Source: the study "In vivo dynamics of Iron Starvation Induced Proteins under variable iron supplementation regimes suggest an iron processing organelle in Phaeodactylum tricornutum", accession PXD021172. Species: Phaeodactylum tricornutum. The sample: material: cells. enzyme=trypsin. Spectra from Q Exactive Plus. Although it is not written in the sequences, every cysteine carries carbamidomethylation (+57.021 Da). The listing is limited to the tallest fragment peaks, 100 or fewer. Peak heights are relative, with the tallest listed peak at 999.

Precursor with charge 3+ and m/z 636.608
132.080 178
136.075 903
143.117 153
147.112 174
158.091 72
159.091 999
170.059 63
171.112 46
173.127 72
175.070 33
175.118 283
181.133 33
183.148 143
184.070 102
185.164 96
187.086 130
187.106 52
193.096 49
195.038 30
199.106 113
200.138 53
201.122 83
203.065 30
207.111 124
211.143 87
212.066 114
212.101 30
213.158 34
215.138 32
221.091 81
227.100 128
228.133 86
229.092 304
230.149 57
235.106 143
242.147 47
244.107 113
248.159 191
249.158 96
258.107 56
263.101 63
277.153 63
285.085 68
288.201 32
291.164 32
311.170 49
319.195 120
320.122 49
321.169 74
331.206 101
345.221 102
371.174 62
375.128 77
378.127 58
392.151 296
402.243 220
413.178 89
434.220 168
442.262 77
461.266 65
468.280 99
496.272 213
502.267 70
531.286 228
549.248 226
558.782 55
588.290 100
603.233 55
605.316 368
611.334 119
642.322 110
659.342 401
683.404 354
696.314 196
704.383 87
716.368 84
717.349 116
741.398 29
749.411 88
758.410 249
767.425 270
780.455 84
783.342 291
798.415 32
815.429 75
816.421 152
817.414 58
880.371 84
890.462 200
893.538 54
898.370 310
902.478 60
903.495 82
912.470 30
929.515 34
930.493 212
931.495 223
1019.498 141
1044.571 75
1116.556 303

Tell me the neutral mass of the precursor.
In daltons, 1906.802, from (m/z − 1.00728) × 3.

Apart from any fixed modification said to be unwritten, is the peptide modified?
Negative.

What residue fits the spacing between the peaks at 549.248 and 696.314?
Delta = 147.066; match: phenylalanine (F) (residue mass 147.068).

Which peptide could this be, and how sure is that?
{"NNYIDFGWDSFDDATK": "99%"}

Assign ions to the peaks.
Imm-Y 136.075
y1 147.112
Imm-W 159.091
b2-NH3 212.066
b2 229.092
y2-H2O 230.149
y2 248.159
y3 319.195
int DFG 320.122
b3-NH3 375.128
int FDD 378.127
b3 392.151
y4 434.220
y5 549.248
b5-NH3 603.233
y6 696.314
y7 783.342
y8-H2O 880.371
y8 898.370

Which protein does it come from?
Protein fucoxanthin chlorophyll a/c protein (Lhcf9, B7G955), residues 148 to 163.

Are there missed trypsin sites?
None.

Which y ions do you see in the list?
y1, y2, y3, y4, y5, y6, y7 and y8.

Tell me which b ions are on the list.
b2 and b3.